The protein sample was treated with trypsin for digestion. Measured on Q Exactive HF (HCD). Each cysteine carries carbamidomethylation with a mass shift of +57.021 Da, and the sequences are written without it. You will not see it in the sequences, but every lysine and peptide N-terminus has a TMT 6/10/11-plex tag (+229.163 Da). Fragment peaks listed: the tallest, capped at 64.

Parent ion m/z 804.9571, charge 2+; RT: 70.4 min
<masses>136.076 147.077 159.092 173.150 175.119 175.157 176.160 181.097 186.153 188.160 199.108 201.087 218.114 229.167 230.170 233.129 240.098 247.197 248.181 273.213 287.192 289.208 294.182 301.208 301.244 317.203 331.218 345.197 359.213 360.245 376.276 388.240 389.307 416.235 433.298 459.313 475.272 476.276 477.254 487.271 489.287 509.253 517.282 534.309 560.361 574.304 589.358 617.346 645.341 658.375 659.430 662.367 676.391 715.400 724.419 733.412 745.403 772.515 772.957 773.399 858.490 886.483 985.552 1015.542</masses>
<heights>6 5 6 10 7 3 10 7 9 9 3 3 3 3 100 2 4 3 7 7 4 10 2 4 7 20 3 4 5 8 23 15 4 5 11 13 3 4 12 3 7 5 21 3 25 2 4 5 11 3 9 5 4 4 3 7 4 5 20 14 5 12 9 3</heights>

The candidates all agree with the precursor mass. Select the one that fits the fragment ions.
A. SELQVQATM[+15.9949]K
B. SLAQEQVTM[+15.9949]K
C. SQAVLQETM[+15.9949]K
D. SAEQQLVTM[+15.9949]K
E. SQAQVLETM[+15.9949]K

D
Matched b and y ions per candidate: 3 for A, 4 for B, 3 for C, 8 for D and 3 for E.

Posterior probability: 0.99
Peaks accounted for:
cleaved tag	230.170
y3-CH4SO	560.361
y1	376.276
b3	517.282
b1	317.203
precursor-CH4SO^2+	772.957
b2	388.240
b5	773.399
y2-CH4SO	459.313
b6	886.483
b4	645.341
a1	289.208
b7	985.552
y4-CH4SO	659.430
a2	360.245
a3	489.287
y5-CH4SO	772.515
a4	617.346
a6	858.490
a5	745.403